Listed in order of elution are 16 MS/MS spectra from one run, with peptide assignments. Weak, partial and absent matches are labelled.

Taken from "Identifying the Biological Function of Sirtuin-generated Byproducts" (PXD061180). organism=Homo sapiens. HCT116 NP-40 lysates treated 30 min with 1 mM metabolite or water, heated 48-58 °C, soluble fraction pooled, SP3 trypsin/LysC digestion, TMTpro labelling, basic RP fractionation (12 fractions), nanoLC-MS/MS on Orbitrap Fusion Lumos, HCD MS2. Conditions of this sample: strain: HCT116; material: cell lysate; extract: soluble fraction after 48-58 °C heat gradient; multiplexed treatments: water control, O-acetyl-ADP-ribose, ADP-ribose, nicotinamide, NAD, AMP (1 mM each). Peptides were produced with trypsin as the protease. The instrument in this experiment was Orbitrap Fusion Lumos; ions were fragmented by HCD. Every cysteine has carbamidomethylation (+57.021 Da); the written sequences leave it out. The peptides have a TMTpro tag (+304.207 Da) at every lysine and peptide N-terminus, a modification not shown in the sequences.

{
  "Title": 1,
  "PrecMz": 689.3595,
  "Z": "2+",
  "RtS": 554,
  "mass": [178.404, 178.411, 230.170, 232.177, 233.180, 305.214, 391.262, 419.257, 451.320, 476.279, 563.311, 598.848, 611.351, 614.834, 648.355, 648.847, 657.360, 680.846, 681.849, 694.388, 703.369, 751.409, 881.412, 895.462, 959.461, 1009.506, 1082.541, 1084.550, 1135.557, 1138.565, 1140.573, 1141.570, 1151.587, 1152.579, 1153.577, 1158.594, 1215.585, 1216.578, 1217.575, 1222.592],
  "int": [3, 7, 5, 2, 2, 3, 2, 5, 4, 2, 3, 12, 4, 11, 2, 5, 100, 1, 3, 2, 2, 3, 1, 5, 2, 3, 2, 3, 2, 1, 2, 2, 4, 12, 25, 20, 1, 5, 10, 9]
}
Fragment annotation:
451.320 → y1 +K
611.351 → y2 +C
959.461 → y6
419.257 → b1 +N
476.279 → b2 +G
563.311 → b3 +S
694.388 → y3-CH4SO
751.409 → y4-CH4SO
895.462 → y6-CH4SO
703.369 → b5-CH4SO
391.262 → a1
657.360 → precursor-CH4SO(2+)
680.846 → precursor-NH3(2+)
305.214 → cleaved tag
Best match: NGSGM[Oxidation]CK 70%

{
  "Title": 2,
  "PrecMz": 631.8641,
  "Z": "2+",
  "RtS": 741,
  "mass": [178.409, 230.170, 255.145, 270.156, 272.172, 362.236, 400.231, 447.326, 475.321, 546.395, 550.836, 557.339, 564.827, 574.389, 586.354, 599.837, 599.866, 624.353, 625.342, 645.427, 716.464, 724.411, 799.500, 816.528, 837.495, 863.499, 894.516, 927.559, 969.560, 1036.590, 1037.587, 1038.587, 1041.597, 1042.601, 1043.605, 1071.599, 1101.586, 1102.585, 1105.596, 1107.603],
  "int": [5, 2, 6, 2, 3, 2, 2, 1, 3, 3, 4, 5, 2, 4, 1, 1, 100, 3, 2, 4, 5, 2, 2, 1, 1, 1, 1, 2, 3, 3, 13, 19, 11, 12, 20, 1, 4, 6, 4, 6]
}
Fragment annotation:
272.172 → y2 +PR
400.231 → y3 +Q
362.236 → b1 +G
475.321 → b2 +L
574.389 → b3 +V
645.427 → b4 +A
716.464 → b5 +A
863.499 → b6 +M[Oxidation]
255.145 → y2-NH3
625.342 → y6-CH4SO
724.411 → y7-CH4SO
837.495 → y8-CH4SO
799.500 → b6-CH4SO
927.559 → b7-CH4SO
447.326 → a2
546.395 → a3
599.866 → precursor-CH4SO(2+)
Best match: GLVAAM[Oxidation]QPR 90%
Monoisotopic mass: 1261.7137 Da | Precursor mass error: -0.1 ppm | Protein's organism: Homo sapiens

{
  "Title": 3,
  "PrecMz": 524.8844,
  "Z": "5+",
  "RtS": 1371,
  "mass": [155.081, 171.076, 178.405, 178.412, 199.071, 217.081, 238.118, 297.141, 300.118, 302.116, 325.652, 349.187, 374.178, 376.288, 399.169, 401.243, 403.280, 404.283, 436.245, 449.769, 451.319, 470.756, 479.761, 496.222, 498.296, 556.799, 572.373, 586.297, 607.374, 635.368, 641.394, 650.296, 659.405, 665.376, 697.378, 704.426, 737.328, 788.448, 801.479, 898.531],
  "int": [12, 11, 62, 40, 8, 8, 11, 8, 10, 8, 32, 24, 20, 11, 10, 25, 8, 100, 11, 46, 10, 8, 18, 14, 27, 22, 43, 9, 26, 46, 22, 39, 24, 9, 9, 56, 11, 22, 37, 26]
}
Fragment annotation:
451.319 → y1 +K
607.374 → y3 +S[Dehydrated]S
704.426 → y4 +P
801.479 → y5 +P
401.243 → y5(2+)
898.531 → y6 +P
449.769 → y6(2+)
498.296 → y7(2+) +P
697.378 → y11(2+)
404.283 → b1 +V
572.373 → b3 +PA
659.405 → b4 +S
788.448 → b5 +E
665.376 → y11-CH4SO(2+)
641.394 → b4-H2O
376.288 → a1
155.081 → PG internal
199.071 → SE-H2O internal
217.081 → SE internal
302.116 → PM[Oxidation]G internal
349.187 → PGPP internal
399.169 → PPM[Oxidation]G internal
496.222 → PPPM[Oxidation]G internal
Best match: VPASETSPGPPPM[Oxidation]GPPPPS[Dehydrated]SK 45% or VPASETSPGPPPM[Oxidation]GPPPPSS[Dehydrated]K 40%
The fragments leave the site open.
Protein's organism: Homo sapiens

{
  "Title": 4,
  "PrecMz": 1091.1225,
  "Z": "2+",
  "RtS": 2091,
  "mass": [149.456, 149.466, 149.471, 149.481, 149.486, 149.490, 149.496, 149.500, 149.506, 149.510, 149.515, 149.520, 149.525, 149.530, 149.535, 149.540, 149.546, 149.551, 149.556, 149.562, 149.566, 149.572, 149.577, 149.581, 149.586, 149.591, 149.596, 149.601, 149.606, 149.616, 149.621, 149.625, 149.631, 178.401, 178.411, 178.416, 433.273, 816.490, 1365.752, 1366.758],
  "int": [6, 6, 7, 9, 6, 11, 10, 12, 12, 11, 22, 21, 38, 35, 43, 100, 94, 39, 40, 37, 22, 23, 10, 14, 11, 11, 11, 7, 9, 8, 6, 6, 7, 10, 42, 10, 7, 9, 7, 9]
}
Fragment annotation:
1365.752 → y10
433.273 → b1 +Q
816.490 → b5
1366.758 → y10 M+1
Best match: QLGVNPSTTGTQELK 45%

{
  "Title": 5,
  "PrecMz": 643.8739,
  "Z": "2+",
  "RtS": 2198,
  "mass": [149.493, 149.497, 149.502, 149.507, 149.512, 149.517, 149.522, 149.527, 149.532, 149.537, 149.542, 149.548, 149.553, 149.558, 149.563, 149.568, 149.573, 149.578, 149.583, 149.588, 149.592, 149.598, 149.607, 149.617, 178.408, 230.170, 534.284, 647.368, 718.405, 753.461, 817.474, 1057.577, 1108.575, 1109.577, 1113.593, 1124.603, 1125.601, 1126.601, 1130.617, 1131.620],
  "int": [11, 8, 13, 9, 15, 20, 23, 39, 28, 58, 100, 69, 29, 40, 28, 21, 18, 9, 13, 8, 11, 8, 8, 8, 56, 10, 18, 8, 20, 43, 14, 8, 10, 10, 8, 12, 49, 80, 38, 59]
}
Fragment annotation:
753.461 → y7
534.284 → b2 +ND
647.368 → b3 +L
718.405 → b4 +A
817.474 → b5 +V
Best match: NDLAVVD[Dehydrated]VR 35%

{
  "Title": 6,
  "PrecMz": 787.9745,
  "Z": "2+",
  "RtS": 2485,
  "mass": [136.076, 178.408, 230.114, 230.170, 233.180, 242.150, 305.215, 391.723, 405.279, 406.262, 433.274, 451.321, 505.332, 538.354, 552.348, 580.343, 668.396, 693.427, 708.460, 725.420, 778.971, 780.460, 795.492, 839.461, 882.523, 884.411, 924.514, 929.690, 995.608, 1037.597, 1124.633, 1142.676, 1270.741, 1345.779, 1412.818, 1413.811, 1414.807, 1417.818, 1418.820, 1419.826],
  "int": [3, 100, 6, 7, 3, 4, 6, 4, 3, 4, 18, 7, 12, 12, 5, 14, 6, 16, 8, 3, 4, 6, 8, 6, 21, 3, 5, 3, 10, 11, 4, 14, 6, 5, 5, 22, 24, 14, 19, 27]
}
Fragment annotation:
451.321 → y1 +K
538.354 → y2 +S
708.460 → y4 +GL
795.492 → y5 +S
882.523 → y6 +S
995.608 → y7 +I
1142.676 → y8 +F
433.274 → b1 +Q
580.343 → b2 +F
693.427 → b3 +I
780.460 → b4 +S
924.514 → b6 +SG
1037.597 → b7 +L
1124.633 → b8 +S
405.279 → a1
552.348 → a2
778.971 → precursor-H2O(2+)
305.215 → cleaved tag
Best match: QFISSGLSK 99%
Monoisotopic mass: 1573.9325 Da | Precursor mass error: +1.2 ppm | Protein's organism: Homo sapiens

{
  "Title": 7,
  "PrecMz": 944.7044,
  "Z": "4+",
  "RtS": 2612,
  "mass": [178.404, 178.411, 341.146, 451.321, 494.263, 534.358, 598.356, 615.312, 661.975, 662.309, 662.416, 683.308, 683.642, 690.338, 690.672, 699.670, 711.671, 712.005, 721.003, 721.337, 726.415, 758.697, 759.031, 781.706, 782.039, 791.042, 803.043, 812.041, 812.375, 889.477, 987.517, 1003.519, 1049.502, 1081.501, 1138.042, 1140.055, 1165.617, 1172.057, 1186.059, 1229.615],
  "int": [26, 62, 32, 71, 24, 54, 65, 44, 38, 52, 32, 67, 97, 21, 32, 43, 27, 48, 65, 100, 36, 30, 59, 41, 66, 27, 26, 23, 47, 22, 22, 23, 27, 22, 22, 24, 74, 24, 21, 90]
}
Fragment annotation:
451.321 → y1 +K
598.356 → y2 +M[Oxidation]
726.415 → y3 +Q
889.477 → y4 +Y
1003.519 → y5 +N
1229.615 → y7 +PE
615.312 → y7(2+)
987.517 → b6
494.263 → b6(2+)
683.308 → b14(3+)
721.003 → b15(3+) +L
758.697 → b16(3+) +L
812.041 → b17(3+) +C
534.358 → y2-CH4SO
662.416 → y3-CH4SO
1165.617 → y7-CH4SO
341.146 → PEN internal
683.642 → b14(3+) M+1
721.337 → b15(3+) M+1
759.031 → b16(3+) M+1
812.375 → b17(3+) M+1
Best match: NARPEDLM[Dioxidation]NMQHCNLLCLPENYQM[Oxidation]K 20% or NARPEDLMNM[Dioxidation]QHCNLLCLPENYQM[Oxidation]K 20%
The fragments leave the site open.

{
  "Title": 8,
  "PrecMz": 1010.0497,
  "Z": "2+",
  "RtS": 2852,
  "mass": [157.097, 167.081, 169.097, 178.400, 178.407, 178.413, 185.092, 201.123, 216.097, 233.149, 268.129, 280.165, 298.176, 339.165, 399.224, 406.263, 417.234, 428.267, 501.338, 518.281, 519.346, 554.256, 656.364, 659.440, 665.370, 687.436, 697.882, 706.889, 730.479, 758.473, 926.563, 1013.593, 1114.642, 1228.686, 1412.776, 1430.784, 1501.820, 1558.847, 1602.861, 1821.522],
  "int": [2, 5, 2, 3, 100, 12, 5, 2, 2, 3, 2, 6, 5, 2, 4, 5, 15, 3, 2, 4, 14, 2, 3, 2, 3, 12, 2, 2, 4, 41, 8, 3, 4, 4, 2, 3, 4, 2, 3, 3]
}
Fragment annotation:
233.149 → y2 +LT
417.234 → y4 +PS
518.281 → y5 +T
406.263 → b1 +T
519.346 → b2 +L
687.436 → b4 +PA
758.473 → b5 +A
926.563 → b7 +PA
1013.593 → b8 +S
1114.642 → b9 +T
1228.686 → b10 +N
1430.784 → b12 +TT
1501.820 → b13 +A
1602.861 → b14 +T
399.224 → y4-H2O
501.338 → b2-H2O
1412.776 → b12-H2O
659.440 → a4
730.479 → a5
157.097 → PS-CO internal
167.081 → PS-H2O internal
169.097 → PA internal
185.092 → PS internal
201.123 → SL internal
216.097 → TN internal
280.165 → PSL-H2O internal
298.176 → PSL internal
Best match: TLPAAPASTNTTATPSLT 99%
Monoisotopic mass: 2018.0856 Da | Precursor mass error: -0.4 ppm | Protein's organism: Homo sapiens

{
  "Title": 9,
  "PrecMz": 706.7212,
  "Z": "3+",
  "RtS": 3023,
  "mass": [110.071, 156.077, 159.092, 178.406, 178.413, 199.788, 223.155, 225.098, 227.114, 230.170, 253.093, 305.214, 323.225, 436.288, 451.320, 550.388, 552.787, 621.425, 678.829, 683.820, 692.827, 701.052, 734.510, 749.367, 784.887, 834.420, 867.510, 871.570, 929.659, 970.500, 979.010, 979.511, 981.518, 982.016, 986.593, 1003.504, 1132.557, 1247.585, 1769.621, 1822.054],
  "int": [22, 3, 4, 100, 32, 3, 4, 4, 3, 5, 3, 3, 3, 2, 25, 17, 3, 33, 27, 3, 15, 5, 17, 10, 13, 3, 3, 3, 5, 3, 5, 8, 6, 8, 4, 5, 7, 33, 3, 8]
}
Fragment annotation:
451.320 → y1 +K
550.388 → y2 +V
621.425 → y3 +A
734.510 → y4 +L
871.570 → y5 +H
436.288 → y5(2+)
986.593 → y6 +D
1132.557 → b7
1247.585 → b8 +D
692.827 → b9(2+) +H
749.367 → b10(2+) +L
784.887 → b11(2+) +A
834.420 → b12(2+) +V
683.820 → b9-H2O(2+)
225.098 → DH-CO internal
253.093 → DH internal
110.071 → H immonium
159.092 → W immonium
305.214 → cleaved tag
Best match: SLTND[Dehydrated]WEDHLAVK 35% or SLT[Dehydrated]NDWEDHLAVK 30% or S[Dehydrated]LTNDWEDHLAVK 20%
The fragments leave the site open.

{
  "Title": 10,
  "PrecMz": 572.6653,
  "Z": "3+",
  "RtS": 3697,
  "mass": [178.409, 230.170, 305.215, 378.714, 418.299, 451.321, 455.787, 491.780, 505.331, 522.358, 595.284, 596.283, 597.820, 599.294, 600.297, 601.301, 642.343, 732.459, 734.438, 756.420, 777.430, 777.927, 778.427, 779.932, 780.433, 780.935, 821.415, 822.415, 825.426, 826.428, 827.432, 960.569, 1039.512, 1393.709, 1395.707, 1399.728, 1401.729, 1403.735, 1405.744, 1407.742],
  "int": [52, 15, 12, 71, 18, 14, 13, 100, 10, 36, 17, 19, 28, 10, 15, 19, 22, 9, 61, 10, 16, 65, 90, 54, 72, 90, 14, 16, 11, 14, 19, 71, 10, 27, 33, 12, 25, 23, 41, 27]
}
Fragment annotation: -
Best match: no confident match

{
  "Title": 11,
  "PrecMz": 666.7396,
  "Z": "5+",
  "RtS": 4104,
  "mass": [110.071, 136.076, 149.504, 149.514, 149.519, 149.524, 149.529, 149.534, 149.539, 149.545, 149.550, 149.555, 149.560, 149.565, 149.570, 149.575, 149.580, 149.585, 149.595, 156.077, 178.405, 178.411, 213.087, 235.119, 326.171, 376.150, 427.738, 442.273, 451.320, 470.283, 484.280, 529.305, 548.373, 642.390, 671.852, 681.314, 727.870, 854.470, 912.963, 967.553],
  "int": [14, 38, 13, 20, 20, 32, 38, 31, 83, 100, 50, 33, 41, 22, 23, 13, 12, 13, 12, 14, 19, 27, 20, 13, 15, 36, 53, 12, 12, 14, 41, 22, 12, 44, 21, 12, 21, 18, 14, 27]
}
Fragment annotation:
156.077 → y1 +H
136.076 → y3(3+) +LH
681.314 → y5 +M[Oxidation]Q
727.870 → y12(2+)
912.963 → y16(2+)
442.273 → b1 +H
529.305 → b2 +S
642.390 → b3 +L
854.470 → b5 +PD
427.738 → b5(2+)
967.553 → b6 +L
484.280 → b6(2+)
671.852 → b9(2+) +PYD
326.171 → LPD internal
376.150 → PYD internal
110.071 → H immonium
Best match: HSLPDLPYDYGALEPHINAQIM[Oxidation]QLHH 90%
Monoisotopic mass: 3328.6624 Da | Precursor mass error: -0.2 ppm | Protein's organism: Homo sapiens

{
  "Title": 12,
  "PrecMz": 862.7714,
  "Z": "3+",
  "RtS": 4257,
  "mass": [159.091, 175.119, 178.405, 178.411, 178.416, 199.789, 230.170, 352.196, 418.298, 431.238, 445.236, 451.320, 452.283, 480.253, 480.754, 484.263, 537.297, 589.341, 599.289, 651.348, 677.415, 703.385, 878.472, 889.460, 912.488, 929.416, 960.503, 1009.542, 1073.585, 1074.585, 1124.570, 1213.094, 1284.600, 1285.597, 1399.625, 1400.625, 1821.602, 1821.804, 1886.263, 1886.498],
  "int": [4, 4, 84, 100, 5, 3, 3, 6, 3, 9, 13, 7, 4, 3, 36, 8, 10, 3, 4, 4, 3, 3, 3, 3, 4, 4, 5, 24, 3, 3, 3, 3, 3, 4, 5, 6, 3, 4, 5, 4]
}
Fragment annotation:
175.119 → y1 +R
484.263 → y4 +ATH
599.289 → y5 +D
912.488 → y8 +SLI
1009.542 → y9 +P
1124.570 → y10 +D
1284.600 → y11 +C
1399.625 → y12 +D
452.283 → b1 +F
589.341 → b2 +H
703.385 → b4 +GG
352.196 → b4(2+)
889.460 → b5 +W
445.236 → b5(2+)
960.503 → b6 +A
480.754 → b6(2+)
1073.585 → b7 +L
537.297 → b7(2+)
651.348 → b9(2+) +ID
159.091 → W immonium
1074.585 → b7 M+1
1285.597 → y11 M+1
1400.625 → y12 M+1
Best match: FHGGWALIDCDPSLIDATHR at M+1 99%
Monoisotopic mass: 2584.2817 Da | Protein's organism: Homo sapiens

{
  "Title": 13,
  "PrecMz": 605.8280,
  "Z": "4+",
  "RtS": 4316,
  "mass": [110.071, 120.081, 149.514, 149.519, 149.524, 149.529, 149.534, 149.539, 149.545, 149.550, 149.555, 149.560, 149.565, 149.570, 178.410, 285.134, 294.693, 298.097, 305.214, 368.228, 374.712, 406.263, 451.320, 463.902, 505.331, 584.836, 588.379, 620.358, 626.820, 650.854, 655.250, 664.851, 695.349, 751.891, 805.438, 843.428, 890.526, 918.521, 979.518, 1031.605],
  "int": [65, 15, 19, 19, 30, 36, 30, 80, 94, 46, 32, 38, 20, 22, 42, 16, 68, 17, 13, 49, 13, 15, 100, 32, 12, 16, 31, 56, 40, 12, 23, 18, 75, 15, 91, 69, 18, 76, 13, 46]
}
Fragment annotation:
451.320 → y1 +K
588.379 → y2 +H
294.693 → y2(2+)
368.228 → y3(2+) +F
979.518 → y5 +ED
626.820 → y7(2+) +CI
695.349 → y8(2+) +H
463.902 → y8(3+)
751.891 → y9(2+) +I
406.263 → b1 +T
505.331 → b2 +V
620.358 → b3 +D
805.438 → b6 +AGG
918.521 → b7 +L
1031.605 → b8 +I
584.836 → b9(2+) +H
664.851 → b10(2+) +C
843.428 → b13(2+) +IED
890.526 → a7
285.134 → FH internal
298.097 → HC internal
110.071 → H immonium
120.081 → F immonium
305.214 → cleaved tag
Best match: TVDAGGLIHCIEDFHK 99%
Monoisotopic mass: 2419.2815 Da | Precursor mass error: +0.6 ppm | Protein's organism: Homo sapiens

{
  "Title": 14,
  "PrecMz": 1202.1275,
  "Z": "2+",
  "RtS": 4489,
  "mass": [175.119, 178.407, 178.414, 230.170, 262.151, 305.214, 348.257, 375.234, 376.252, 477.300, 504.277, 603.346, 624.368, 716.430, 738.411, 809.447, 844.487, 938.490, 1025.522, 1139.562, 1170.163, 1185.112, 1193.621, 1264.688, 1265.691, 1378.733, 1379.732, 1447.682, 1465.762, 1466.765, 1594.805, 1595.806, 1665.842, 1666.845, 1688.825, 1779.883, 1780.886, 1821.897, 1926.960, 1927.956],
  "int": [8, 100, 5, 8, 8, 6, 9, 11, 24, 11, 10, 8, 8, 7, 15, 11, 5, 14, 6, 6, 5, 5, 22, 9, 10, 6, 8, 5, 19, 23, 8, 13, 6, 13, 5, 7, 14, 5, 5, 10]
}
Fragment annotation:
175.119 → y1 +R
262.151 → y2 +S
375.234 → y3 +I
504.277 → y4 +E
603.346 → y5 +V
716.430 → y6 +L
844.487 → y7 +Q
1264.688 → y11
1378.733 → y12 +N
1465.762 → y13 +S
1594.805 → y14 +E
1665.842 → y15 +A
1779.883 → y16 +N
1926.960 → y17 +F
376.252 → b1 +A
477.300 → b2 +T
624.368 → b3 +F
738.411 → b4 +N
809.447 → b5 +A
938.490 → b6 +E
1025.522 → b7 +S
1139.562 → b8 +N
348.257 → a1
1193.621 → precursor-NH3(2+)
305.214 → cleaved tag
1265.691 → y11 M+1
1379.732 → y12 M+1
1466.765 → y13 M+1
1595.806 → y14 M+1
1780.886 → y16 M+1
1927.956 → y17 M+1
Best match: ATFNAESNGSYLQLVEISR 99%
Monoisotopic mass: 2402.2402 Da | Precursor mass error: +0.1 ppm | Protein's organism: Bos taurus

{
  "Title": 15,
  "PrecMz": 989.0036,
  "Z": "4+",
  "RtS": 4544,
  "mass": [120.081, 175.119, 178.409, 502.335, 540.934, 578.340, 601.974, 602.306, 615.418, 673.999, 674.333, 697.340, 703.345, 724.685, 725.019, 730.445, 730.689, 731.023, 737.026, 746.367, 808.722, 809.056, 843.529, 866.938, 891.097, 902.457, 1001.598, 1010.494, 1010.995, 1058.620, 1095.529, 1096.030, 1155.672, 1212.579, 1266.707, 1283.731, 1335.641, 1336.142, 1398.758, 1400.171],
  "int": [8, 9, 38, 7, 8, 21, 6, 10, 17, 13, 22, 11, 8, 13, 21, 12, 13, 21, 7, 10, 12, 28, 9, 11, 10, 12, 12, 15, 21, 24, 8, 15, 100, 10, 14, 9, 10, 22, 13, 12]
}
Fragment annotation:
175.119 → y1 +R
502.335 → y4 +TLI
615.418 → y5 +L
730.445 → y6 +D
843.529 → y7 +L
1001.598 → y9 +GT
1058.620 → y10 +G
1155.672 → y11 +P
578.340 → y11(2+)
1283.731 → y12 +Q
1398.758 → y13 +D
602.306 → b2 +CH
746.367 → b9(2+)
866.938 → b11(2+) +QL
902.457 → b12(2+) +A
601.974 → b12(3+)
1010.494 → b14(2+) +TD
673.999 → b14(3+)
1335.641 → b20(2+)
1266.707 → y12-NH3
1095.529 → b16-H2O(2+)
1096.030 → b16-NH3(2+)
1212.579 → b18-H2O(2+)
703.345 → a3
120.081 → F immonium
674.333 → b14(3+) M+1
1010.995 → b14(2+) M+1
1336.142 → b20(2+) M+1
Best match: CHEPCRPLHQLATDSTFSLDQPGGTLDLTLIR 90%
Monoisotopic mass: 3951.9896 Da | Precursor mass error: -1.1 ppm | Protein's organism: Homo sapiens

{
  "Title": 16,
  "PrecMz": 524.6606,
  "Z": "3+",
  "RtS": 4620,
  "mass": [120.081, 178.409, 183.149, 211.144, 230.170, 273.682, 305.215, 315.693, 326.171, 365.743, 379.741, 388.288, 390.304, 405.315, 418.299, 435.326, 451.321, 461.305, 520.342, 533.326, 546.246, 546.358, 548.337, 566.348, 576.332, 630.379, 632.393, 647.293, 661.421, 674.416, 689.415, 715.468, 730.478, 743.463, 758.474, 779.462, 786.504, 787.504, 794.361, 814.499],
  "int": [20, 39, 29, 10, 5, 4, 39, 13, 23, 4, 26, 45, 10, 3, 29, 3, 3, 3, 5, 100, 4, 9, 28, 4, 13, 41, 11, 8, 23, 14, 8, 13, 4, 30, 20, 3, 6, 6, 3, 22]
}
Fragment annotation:
451.321 → y1 +K
548.337 → y2 +D[Dehydrated]
661.421 → y3 +L
758.474 → y4 +P
379.741 → y4(2+)
418.299 → b1 +I
533.326 → b2 +D
630.379 → b3 +P
743.463 → b4 +L
814.499 → b5 +A
390.304 → a1
715.468 → a4
786.504 → a5
183.149 → PL-CO internal
211.144 → PL internal
326.171 → DPL internal
305.215 → cleaved tag
787.504 → a5 M+1
Best match: IDPLAPLD[Dehydrated]K 85%
Monoisotopic mass: 1570.9580 Da | Precursor mass error: +1.3 ppm | Protein's organism: Homo sapiens